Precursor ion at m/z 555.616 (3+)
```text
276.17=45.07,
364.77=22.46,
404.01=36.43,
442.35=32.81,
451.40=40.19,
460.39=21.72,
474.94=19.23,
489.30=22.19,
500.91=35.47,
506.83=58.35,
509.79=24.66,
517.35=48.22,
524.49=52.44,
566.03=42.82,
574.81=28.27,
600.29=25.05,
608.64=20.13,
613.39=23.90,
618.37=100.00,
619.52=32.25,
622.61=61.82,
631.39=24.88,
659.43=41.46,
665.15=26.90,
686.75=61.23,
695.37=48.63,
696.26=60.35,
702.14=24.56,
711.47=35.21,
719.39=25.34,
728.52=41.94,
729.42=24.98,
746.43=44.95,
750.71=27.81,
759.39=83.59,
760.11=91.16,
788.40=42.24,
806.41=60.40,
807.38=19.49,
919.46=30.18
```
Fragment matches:
276.17 y2 +KE
517.35 y4 +LQ
618.37 y5 +T
746.43 y6 +Q
719.39 b7
806.41 b8 +S
404.01 b8^2+
919.46 b9 +L
460.39 b9^2+
574.81 b11^2+ +QT
631.39 b12^2+ +L
695.37 b13^2+ +Q
759.39 b14^2+ +K
506.83 b14^3+
600.29 b6-H2O
524.49 y9^2+ or b10^2+
619.52 y5 iso1
807.38 b8 iso1
ID: ASEKDSTSLQTLQKE
ID confidence: 99%
Other contenders: n/a
Mods: none
Chemical formula: C68H117N19O29
Theoretical neutral mass: 1663.8265 Da
Bonds covered: 8 of 14
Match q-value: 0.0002
Protein: Peroxisomal biogenesis factor 11 (pex11, Q10333)
Residues: 172-186
Observed mass: 1663.826 Da

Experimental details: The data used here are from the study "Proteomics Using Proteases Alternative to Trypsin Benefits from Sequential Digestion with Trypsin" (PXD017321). Species sampled: Schizosaccharomyces pombe OY26. Sample details: strain: oy26; material: whole cell lysate; extract: in-gel digest with GluC. Proteins were cut into peptides with Glu-C. Acquired on LTQ Orbitrap Elite with CID. Expect fragment mass errors of up to 0.5 m/z.